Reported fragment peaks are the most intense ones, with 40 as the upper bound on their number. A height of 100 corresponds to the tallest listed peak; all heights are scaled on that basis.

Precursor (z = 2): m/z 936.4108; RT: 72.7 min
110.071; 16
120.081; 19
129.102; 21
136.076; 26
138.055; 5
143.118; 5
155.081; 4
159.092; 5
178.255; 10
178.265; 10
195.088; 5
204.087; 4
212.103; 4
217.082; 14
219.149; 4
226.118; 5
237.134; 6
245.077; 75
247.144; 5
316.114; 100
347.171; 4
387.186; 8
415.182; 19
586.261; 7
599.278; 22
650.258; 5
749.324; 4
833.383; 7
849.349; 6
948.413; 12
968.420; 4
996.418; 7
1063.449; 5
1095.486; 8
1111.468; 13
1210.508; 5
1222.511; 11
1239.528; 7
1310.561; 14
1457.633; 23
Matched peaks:
y_6 599.28
y_8 +SF 833.38
y_9 +D 948.41
y_10 +Y 1111.47
y_11 +Q 1239.53
y_12 +A 1310.56
y_13 +F 1457.63
b_2 +DE 245.08
b_3 +A 316.11
b_4 +V 415.18
y_11-NH3 1222.51
a_2 217.08
a_4 387.19
int VF-CO 219.15
int HV 237.13
int VF 247.14
int FAQ 347.17
H immonium 110.07
F immonium 120.08
Y immonium 136.08
Top candidate: DEAVFAQYDSFHVDSAA
Estimated probability: 99%
PTMs: none | Elemental formula: C83H114N20O30 | Error: +3.2 ppm | Matched intensity: 76% | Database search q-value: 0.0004 | Protein: Tenascin-X (TNXB, P22105) | Protein's organism: Homo sapiens | Measured neutral mass: 1870.807 Da | Residues whose order the peaks leave open: D1-E2, S10-F11, H12-A17

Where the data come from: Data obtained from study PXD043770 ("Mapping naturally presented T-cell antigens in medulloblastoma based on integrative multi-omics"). The sample originates from Homo sapiens. Experimental condition: material: brain tumor tissue; clinical group: medulloblastoma; extract: HLA class II immunoprecipitation (Tü39 and L243). The spectra come from peptides that were not subjected to protease digestion. Instrument used: Orbitrap Fusion Lumos. Fragmentation used: HCD.